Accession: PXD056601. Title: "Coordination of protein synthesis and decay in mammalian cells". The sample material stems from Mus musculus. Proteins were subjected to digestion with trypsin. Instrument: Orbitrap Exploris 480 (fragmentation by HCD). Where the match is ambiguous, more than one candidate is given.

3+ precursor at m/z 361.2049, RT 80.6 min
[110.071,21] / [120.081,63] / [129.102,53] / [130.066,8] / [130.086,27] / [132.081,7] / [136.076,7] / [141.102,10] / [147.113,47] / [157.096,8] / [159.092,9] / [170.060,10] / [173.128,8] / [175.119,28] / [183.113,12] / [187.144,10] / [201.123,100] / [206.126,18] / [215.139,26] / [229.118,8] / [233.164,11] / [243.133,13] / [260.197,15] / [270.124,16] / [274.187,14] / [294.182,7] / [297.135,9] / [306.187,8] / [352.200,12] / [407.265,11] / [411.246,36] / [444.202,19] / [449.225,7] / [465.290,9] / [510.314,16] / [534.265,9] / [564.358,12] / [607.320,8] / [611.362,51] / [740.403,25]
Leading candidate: DLLETVHVR
Confidence: 0.99
Calculated mass: 1080.5928 Da
Intensity explained: 46%
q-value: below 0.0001
Source protein: Utrophin (Utrn, E9Q6R7)
Position in protein: 651-659
Species: Mus musculus
Matched peaks: 110.071 = Imm-H; 175.119 = y1; 201.123 = a2; 206.126 = y3^2; 215.139 = internal LE-28; 229.118 = b2; 243.133 = internal LE; 274.187 = y2; 306.187 = y5^2; 411.246 = y3; 510.314 = y4; 611.362 = y5; 740.403 = y6